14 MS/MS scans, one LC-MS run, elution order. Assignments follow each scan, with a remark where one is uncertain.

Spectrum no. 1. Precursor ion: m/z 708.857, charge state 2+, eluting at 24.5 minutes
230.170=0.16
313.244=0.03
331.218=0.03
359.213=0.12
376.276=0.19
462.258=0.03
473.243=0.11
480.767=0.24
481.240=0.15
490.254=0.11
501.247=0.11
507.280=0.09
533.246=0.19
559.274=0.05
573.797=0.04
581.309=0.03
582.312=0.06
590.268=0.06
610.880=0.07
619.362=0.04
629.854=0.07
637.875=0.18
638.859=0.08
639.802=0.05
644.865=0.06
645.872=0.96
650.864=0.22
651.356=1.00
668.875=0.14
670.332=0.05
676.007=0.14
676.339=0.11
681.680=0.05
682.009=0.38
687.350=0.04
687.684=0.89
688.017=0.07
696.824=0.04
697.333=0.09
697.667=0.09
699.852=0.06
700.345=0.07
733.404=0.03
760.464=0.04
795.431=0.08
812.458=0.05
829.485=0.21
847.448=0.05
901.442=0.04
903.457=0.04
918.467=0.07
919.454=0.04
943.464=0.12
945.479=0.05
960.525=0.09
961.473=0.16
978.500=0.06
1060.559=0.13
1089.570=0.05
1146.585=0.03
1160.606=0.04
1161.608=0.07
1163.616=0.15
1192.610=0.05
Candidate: (tmt)-EMS(ph)NNRK(tmt) - 60%
Assigned peaks: 480.767 -> y(6)-H3PO4(2+); 829.485 -> y(5)-H3PO4; 376.276 -> y(1); 230.170 -> whole tag; 359.213 -> b(1); 943.464 -> b(6)-H3PO4; 490.254 -> b(2); 960.525 -> y(6)-H3PO4; 700.345 -> precursor-NH3(2+); 699.852 -> precursor-H2O(2+); 559.274 -> b(3)-H3PO4; 760.464 -> y(4); 462.258 -> a(2); 331.218 -> a(1)

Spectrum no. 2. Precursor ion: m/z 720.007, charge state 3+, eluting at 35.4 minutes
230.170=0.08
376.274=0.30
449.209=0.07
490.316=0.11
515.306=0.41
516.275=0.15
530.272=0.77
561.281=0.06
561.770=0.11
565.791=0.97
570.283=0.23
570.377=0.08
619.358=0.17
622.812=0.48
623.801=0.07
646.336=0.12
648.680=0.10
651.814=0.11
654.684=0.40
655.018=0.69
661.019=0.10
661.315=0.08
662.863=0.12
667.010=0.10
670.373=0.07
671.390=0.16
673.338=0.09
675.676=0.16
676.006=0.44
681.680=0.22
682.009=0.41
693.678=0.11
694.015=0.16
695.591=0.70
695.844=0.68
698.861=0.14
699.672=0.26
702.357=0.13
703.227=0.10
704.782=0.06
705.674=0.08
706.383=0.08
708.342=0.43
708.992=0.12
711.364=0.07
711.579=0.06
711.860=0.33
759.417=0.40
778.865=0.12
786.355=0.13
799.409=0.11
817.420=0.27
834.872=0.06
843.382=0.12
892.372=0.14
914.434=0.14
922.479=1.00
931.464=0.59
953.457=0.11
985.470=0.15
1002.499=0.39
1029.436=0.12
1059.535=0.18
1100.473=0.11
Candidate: unidentified

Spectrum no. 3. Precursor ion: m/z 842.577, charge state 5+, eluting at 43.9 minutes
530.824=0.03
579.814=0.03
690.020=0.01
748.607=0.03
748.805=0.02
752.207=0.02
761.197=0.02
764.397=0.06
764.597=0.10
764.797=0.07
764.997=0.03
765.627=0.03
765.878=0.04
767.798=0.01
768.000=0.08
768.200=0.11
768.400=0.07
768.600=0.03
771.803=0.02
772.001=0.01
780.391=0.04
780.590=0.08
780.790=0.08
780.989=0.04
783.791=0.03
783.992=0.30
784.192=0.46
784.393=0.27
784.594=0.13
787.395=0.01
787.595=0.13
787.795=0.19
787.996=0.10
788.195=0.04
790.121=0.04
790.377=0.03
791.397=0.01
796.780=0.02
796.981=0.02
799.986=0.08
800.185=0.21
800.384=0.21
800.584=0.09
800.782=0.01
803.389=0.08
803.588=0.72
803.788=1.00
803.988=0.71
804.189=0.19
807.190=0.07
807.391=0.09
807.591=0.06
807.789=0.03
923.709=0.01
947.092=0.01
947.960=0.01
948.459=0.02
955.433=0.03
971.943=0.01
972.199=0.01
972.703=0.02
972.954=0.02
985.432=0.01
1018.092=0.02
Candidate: none found

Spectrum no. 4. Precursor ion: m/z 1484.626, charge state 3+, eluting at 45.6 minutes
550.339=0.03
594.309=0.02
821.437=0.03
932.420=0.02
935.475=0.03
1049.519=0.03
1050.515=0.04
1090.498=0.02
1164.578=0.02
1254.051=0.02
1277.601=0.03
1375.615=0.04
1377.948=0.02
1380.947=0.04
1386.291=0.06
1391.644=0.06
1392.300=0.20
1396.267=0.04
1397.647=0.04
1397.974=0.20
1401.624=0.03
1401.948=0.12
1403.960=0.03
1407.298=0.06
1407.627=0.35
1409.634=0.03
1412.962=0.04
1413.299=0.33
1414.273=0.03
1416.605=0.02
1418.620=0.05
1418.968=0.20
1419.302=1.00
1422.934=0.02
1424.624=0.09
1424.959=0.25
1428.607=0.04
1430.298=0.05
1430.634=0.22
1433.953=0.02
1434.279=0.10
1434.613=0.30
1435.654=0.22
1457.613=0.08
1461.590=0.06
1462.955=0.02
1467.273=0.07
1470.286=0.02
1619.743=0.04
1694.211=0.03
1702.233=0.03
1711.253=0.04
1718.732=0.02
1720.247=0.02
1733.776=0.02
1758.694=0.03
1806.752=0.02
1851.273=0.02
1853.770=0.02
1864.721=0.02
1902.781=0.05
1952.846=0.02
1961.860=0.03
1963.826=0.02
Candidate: no reliable match

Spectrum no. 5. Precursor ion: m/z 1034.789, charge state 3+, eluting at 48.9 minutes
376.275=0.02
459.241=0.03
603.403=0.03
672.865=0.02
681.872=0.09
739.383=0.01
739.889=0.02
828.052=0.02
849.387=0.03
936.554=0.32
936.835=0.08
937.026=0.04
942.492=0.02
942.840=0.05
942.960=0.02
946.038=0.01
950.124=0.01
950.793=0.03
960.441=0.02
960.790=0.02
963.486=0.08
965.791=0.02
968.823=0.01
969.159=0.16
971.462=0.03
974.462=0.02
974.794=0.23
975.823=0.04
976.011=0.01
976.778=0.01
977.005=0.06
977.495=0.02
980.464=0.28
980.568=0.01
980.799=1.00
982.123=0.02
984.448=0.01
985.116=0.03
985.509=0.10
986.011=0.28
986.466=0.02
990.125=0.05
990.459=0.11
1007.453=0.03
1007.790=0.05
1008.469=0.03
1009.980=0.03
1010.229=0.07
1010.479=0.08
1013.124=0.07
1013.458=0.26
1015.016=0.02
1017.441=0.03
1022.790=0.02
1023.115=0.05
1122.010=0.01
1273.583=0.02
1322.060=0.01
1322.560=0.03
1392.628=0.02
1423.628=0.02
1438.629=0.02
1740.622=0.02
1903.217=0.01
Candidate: unidentified

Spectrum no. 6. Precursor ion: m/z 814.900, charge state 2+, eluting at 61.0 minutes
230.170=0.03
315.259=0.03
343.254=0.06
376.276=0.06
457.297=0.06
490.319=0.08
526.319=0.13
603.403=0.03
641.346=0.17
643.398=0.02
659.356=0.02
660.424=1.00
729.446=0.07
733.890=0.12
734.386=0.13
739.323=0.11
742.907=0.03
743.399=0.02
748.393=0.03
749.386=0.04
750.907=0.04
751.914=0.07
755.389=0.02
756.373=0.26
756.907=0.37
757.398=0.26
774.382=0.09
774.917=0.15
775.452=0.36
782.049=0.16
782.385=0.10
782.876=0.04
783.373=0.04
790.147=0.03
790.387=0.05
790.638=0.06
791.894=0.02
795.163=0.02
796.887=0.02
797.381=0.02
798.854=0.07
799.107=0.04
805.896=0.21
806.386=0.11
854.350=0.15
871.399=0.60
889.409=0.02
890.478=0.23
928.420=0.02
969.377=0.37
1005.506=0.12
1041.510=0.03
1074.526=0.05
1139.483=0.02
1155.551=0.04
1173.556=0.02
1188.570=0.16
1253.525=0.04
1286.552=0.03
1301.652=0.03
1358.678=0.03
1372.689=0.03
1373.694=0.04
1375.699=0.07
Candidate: (tmt)-IC(cam)S(ph)Y(ph)IINK(tmt) - 55%
Assigned peaks: 805.896 -> precursor-H2O(2+); 1188.570 -> y(7)-H3PO4; 806.386 -> precursor-NH3(2+); 490.319 -> y(2); 343.254 -> b(1); 376.276 -> y(1); 1155.551 -> b(7)-H3PO4; 1253.525 -> b(7); 230.170 -> whole tag; 315.259 -> a(1); 1286.552 -> y(7); 603.403 -> y(3); 1041.510 -> b(6)-H3PO4; 1139.483 -> b(6); 928.420 -> b(5)-H3PO4

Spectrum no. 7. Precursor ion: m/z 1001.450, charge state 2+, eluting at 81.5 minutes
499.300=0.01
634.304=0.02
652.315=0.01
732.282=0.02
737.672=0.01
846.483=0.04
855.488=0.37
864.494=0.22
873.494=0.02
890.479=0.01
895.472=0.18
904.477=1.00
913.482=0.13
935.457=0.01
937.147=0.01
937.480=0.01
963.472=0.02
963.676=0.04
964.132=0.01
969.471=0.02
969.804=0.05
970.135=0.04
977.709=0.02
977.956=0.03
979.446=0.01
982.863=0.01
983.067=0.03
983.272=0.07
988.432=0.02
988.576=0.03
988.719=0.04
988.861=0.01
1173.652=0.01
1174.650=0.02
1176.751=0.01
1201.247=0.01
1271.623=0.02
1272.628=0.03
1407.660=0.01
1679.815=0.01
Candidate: unidentified

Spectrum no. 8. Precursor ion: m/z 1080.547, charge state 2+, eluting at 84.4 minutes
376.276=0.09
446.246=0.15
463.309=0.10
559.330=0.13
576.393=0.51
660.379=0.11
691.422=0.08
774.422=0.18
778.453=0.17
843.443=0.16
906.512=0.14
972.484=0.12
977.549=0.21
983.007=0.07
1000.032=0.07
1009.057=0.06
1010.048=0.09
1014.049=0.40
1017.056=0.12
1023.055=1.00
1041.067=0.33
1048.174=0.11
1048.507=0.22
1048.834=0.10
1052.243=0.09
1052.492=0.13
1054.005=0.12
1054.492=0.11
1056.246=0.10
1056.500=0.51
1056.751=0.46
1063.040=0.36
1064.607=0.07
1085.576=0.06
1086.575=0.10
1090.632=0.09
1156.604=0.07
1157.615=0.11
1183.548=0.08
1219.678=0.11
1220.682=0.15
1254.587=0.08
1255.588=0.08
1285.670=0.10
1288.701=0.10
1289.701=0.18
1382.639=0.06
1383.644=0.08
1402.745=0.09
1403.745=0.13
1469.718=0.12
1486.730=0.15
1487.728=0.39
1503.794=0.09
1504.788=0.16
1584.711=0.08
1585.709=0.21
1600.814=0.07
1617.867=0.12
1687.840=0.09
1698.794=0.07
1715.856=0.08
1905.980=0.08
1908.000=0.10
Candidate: no reliable match

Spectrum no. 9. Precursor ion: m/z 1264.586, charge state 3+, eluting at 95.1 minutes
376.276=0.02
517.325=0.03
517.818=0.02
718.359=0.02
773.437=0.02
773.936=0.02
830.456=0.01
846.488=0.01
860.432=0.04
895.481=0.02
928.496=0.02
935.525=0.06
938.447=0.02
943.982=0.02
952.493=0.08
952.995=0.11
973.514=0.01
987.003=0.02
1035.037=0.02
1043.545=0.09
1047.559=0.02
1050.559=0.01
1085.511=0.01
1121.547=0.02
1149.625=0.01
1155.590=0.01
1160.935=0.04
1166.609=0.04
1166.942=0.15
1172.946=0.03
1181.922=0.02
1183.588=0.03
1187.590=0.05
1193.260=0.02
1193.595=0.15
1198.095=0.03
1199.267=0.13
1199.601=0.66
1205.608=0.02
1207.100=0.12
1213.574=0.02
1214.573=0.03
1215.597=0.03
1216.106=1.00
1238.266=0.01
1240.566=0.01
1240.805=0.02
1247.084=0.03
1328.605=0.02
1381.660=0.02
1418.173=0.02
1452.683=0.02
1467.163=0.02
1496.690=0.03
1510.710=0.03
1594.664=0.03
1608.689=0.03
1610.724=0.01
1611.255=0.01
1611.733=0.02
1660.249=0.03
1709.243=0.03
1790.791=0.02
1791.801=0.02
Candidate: unassigned

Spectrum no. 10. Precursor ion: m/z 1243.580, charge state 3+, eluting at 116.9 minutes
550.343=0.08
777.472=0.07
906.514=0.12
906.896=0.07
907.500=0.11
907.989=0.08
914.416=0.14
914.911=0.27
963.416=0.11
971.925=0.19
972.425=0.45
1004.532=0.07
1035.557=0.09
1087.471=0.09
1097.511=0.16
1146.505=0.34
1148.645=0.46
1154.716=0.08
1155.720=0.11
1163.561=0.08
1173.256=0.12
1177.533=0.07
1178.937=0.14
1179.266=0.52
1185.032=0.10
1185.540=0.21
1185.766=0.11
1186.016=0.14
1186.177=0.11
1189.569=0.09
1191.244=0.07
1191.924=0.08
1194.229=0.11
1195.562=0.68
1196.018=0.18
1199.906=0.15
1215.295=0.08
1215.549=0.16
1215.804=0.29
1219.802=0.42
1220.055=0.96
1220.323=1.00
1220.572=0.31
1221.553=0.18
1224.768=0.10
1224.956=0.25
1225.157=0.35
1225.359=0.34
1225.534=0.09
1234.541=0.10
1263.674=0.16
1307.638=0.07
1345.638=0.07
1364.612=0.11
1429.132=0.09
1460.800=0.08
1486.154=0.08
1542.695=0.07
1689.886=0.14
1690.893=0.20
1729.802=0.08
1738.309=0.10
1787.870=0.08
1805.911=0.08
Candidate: not identified

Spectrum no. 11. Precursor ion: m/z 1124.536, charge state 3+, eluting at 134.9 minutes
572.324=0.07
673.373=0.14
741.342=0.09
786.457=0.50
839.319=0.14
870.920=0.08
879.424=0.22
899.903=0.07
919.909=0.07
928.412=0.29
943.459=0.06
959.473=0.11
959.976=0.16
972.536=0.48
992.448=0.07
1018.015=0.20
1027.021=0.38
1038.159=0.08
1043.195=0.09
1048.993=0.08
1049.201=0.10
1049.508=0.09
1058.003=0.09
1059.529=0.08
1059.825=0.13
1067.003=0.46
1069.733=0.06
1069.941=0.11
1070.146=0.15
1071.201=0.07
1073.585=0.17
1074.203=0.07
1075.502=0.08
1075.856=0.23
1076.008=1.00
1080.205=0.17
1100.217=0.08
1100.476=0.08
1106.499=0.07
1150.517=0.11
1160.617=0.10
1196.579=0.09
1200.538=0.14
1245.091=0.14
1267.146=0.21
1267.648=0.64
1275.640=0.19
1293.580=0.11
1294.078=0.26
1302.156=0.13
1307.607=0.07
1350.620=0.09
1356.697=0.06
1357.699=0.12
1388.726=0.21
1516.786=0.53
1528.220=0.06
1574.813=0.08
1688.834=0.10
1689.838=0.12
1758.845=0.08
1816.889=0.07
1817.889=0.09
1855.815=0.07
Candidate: not identified

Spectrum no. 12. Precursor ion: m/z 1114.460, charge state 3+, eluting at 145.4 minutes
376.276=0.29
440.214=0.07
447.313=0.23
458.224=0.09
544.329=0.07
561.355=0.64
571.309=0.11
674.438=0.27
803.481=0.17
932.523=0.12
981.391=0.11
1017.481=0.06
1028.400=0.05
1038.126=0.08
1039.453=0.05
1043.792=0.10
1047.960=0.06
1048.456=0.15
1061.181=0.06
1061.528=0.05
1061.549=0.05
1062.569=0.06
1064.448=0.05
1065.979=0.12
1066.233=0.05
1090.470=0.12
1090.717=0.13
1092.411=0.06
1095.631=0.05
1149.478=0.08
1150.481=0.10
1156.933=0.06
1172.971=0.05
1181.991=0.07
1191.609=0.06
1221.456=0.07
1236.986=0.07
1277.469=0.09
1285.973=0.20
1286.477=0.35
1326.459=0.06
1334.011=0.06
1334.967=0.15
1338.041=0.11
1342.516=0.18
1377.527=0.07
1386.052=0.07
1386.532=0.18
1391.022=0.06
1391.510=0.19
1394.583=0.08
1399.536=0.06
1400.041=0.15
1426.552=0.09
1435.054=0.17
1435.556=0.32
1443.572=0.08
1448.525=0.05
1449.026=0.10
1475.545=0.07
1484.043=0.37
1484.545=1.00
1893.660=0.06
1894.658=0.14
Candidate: unassigned

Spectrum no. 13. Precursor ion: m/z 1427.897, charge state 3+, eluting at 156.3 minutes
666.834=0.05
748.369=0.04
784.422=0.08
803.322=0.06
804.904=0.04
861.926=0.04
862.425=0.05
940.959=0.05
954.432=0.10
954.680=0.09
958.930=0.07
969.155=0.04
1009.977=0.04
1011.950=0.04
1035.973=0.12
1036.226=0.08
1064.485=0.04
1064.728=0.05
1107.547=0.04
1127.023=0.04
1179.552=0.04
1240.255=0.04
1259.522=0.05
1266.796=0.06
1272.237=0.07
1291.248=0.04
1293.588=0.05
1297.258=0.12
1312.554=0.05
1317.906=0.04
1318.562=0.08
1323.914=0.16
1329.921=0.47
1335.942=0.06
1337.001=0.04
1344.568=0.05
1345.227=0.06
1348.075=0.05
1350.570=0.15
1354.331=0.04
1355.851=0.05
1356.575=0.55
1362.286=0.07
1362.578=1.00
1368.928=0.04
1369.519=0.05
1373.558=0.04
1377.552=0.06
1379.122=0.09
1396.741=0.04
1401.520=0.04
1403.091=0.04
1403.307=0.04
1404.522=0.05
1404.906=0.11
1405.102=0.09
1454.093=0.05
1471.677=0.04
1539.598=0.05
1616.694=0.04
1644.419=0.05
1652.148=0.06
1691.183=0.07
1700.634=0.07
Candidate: not identified

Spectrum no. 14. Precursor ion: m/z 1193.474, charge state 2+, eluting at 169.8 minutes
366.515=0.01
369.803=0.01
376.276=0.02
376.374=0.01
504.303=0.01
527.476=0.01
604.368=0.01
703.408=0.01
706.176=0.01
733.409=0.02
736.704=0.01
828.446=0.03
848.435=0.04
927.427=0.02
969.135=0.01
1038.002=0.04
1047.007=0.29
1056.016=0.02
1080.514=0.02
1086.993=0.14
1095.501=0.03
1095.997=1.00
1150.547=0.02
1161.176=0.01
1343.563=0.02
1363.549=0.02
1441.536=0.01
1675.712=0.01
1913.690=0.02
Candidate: unidentified

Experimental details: The sample was sourced from Plasmodium falciparum 3D7. Conditions of this sample: strain: 3D7 DiCre PP7-HA:loxP; material: schizonts (saponin-lysed parasite pellet); medium: RPMI 1640 with Albumax II in human erythrocytes; extract: SMOAC phosphopeptide enrichment, basic reversed-phase fractionation; tmt channels: vehicle (DMSO) vs rapamycin-induced PP7 disruption, 5 each; fraction: fraction 4. The digestion used trypsin. Setup: Orbitrap Eclipse, CID.